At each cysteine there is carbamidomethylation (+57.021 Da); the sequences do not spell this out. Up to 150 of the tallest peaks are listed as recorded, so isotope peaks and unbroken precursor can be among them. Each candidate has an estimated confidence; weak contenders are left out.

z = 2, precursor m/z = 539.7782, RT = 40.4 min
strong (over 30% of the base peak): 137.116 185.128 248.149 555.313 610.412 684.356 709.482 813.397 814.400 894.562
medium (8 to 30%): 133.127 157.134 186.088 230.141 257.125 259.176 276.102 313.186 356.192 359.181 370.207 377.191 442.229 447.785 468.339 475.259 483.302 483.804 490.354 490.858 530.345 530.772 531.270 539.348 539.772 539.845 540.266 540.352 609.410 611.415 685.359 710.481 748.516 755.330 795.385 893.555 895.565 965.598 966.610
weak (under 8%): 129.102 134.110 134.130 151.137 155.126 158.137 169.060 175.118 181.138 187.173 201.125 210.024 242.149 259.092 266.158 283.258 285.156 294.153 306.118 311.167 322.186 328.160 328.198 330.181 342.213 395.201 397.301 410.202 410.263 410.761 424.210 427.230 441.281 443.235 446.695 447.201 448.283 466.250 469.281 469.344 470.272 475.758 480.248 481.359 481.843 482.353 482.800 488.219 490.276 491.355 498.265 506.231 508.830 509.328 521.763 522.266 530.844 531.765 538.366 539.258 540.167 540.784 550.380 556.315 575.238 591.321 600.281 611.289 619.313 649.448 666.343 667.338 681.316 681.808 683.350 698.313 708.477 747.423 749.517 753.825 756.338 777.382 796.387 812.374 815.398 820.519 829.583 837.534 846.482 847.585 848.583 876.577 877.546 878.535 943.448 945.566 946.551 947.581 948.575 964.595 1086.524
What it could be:
1. K(+8)EEEEIQR(+10), probability 70%
2. EK(+8)EEEIQR(+10), probability 30%
Measured neutral mass: 1077.542 Da
Explained peaks, taking the likeliest candidate:
- y1, 185.13
- y2, 313.19
- y4, 555.31
- y5, 684.36
- y6, 813.40
- b2, 266.16
- b3, 395.20
- y5-H2O, 666.34
- y6-H2O, 795.39
- b2-H2O, 248.15
- b3-H2O, 377.19
- b4-H2O, 506.23
- precursor-H2O^2+, 530.77
- precursor-H2O^2+ iso1, 531.27
- y4 iso1, 556.32
- y5 iso1, 685.36
- y6-H2O iso1, 796.39
- y6 iso1, 814.40
- y6 iso2, 815.40

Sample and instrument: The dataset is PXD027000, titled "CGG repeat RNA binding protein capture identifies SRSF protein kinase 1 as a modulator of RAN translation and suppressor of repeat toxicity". This one is from Homo sapiens. Sample conditions: strain: HEK293T; material: cells; extract: FLAG pull-down of PP7-tagged RNA. Cleaved with trypsin. Instrument = Orbitrap Fusion; fragmentation = HCD.